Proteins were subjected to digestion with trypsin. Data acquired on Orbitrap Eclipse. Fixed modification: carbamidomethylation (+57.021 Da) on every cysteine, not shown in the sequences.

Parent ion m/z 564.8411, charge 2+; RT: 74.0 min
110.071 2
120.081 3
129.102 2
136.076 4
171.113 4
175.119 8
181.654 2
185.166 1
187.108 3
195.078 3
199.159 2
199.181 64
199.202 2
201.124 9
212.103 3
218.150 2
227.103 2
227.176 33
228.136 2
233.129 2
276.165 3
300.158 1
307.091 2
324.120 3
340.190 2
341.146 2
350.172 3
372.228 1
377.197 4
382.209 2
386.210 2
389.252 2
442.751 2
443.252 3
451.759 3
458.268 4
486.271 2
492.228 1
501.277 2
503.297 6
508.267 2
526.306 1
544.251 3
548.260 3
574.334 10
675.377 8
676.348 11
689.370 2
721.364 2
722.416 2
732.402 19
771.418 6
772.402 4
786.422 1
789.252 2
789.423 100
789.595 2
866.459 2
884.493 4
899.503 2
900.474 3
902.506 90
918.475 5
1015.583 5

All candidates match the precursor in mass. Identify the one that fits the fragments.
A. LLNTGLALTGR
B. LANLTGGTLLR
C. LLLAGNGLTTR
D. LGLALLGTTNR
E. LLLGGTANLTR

E fits best. b and y ion matches: 5 for A, 2 for B, 7 for C, 3 for D and 12 for E.

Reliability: 99%
Peak labels: [(171.113, "internal LG"), (175.119, "y(1)"), (199.181, "a(2)"), (227.176, "b(2)"), (228.136, "internal NL"), (276.165, "y(2)"), (372.228, "y(3)-17"), (386.210, "y(8)-18^2"), (389.252, "y(3)"), (442.751, "y(9)-18^2"), (451.759, "y(9)^2"), (486.271, "y(4)-17"), (503.297, "y(4)"), (574.334, "y(5)"), (675.377, "y(6)"), (722.416, "b(8)-18"), (732.402, "y(7)"), (771.418, "y(8)-18"), (772.402, "y(8)-17"), (789.423, "y(8)"), (884.493, "y(9)-18"), (902.506, "y(9)"), (1015.583, "y(10)")]
Likely co-fragmented peptide: NPELLADMAR (2+), giving b(2) 212.103, b(3) 341.146, y(3) 377.197, y(4) 492.228, y(6) 676.348, y(8) 918.475